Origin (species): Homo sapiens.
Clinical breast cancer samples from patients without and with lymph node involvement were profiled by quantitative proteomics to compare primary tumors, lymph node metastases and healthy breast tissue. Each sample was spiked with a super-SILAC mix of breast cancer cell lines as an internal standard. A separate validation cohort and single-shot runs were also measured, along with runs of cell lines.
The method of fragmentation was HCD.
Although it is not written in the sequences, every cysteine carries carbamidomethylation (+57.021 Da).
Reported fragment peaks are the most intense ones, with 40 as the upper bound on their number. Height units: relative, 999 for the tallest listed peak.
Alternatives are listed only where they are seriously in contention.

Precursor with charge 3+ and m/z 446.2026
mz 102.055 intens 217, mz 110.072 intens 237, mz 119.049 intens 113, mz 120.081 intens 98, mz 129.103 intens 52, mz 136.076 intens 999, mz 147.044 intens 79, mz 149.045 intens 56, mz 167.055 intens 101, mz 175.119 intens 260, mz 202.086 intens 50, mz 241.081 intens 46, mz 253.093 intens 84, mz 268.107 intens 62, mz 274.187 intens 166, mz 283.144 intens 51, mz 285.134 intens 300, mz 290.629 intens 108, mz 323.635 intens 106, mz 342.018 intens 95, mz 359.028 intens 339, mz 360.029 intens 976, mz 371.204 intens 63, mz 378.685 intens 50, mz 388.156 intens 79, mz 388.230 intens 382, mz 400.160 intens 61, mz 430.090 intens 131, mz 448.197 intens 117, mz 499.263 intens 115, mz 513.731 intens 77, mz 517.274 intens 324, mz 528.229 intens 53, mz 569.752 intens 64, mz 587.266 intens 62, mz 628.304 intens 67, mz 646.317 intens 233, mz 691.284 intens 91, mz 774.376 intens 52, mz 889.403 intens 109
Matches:
  YFHN[+0.9840]QEENVR (fairly high)
  YFHNQ[+0.9840]EENVR (very low)
These differ only in where the modification sits.
Mods: deamidation on N4
Calculated mass: 1335.5844 Da
Bond coverage: 9 of 9
Stretches of unproven order: none
Annotation (first sequence): 175.119 is y(1), 274.187 is y(2), 388.230 is y(3), 517.274 is y(4), 646.317 is y(5), 774.376 is y(6), 889.403 is y(7), 513.731 is y(8)^2, 587.266 is y(9)^2, 448.197 is b(3), 691.284 is b(5), 371.204 is y(3)-NH3, 499.263 is y(4)-H2O, 628.304 is y(5)-H2O, 378.685 is y(6)-H2O^2, 283.144 is a(2), 253.093 is HN[+0.9840] internal, 285.134 is FH internal, 400.160 is FHN[+0.9840] internal, 102.055 is imm E, 110.072 is imm H, 120.081 is imm F, 136.076 is imm Y